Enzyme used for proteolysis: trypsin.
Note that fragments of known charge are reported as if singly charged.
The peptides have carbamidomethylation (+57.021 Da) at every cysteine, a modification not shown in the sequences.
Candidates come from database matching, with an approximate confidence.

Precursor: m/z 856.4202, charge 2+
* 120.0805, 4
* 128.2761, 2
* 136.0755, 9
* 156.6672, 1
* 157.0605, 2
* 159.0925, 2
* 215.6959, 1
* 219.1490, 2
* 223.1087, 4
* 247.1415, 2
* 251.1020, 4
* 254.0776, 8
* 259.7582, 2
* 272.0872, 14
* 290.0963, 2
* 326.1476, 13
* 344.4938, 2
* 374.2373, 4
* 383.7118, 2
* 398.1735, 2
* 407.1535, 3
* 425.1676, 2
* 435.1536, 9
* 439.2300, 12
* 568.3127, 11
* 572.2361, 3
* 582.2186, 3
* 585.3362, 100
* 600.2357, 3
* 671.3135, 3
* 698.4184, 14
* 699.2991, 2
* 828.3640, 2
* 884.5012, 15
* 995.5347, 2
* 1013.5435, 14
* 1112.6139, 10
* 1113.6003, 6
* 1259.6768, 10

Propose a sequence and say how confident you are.
N(deam)SSYFVEWIPNNLK
Conf.: 98%

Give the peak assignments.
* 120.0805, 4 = imm(F)
* 128.2761, 2 = unknown
* 136.0755, 9 = imm(Y)
* 156.6672, 1 = unknown
* 157.0605, 2 = unknown
* 159.0925, 2 = imm(W)
* 215.6959, 1 = unknown
* 219.1490, 2 = unknown
* 223.1087, 4 = internal SY-CO
* 247.1415, 2 = unknown
* 251.1020, 4 = internal SY
* 254.0776, 8 = unknown
* 259.7582, 2 = unknown
* 272.0872, 14 = b3-H2O
* 290.0963, 2 = b3
* 326.1476, 13 = internal PNN
* 344.4938, 2 = unknown
* 374.2373, 4 = y3
* 383.7118, 2 = unknown
* 398.1735, 2 = internal SYF
* 407.1535, 3 = unknown
* 425.1676, 2 = unknown
* 435.1536, 9 = b4-H2O
* 439.2300, 12 = internal IPNN
* 568.3127, 11 = y5-NH3
* 572.2361, 3 = a5
* 582.2186, 3 = b5-H2O
* 585.3362, 100 = y5
* 600.2357, 3 = b5
* 671.3135, 3 = unknown
* 698.4184, 14 = y6
* 699.2991, 2 = b6
* 828.3640, 2 = unknown
* 884.5012, 15 = y7
* 995.5347, 2 = y8-H2O
* 1013.5435, 14 = y8
* 1112.6139, 10 = y9
* 1113.6003, 6 = unknown
* 1259.6768, 10 = y10

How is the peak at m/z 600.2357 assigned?
m/z 600.2357: b5, the first 5 residues (NSSYF), charge 1+.

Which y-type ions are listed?
y3, y5, y6, y7, y8, y9 and y10.

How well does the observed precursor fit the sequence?
The m/z calculates to 856.4199, so the error is +0.3 ppm.